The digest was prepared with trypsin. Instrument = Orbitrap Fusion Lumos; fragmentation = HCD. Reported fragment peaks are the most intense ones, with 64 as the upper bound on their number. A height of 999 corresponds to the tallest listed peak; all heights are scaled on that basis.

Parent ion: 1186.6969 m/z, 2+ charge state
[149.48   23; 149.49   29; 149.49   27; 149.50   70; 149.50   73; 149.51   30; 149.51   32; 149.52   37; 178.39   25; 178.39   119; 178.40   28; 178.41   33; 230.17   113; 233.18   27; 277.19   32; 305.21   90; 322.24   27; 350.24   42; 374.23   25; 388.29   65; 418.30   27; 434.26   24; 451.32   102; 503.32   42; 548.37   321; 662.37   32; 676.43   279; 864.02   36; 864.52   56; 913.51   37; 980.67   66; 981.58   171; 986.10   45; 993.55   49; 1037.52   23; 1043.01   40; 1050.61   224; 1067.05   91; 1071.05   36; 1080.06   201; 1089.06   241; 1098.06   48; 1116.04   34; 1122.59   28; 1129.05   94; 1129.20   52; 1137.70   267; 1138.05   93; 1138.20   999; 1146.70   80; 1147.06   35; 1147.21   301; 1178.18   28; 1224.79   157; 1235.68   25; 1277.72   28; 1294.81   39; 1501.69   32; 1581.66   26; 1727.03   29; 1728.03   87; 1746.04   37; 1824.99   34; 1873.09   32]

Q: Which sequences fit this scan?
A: (tmtpro)-EK(tmtpro)DS(ph)PFK(tmtpro)PK(tmtpro)
Estimated probability: 90%

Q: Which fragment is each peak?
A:
mz,ion
305.21,cleaved tag
434.26,b(1)
451.32,y(1)
548.37,y(2)
864.02,b(7)-H3PO4²⁺
864.52,b(7)-H3PO4²⁺ isotope
980.67,y(3)
981.58,b(3)
1050.61,b(4)-H3PO4
1137.70,precursor-H3PO4²⁺
1178.18,precursor-NH3²⁺
1224.79,y(5)
1727.03,b(7)-H3PO4
1824.99,b(7)

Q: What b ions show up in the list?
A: b1, b3 and b7.

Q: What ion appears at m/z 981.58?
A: Peak at m/z 981.58, assigned b(3): the first 3 residues (EKD), charge 1+.

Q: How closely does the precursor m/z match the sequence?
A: The theoretical value, m/z 1186.6902, yields a relative error of +5.6 ppm.

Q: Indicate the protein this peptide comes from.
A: Retinoblastoma-binding protein 5 (RBBP5, Q15291), residues 494 to 502.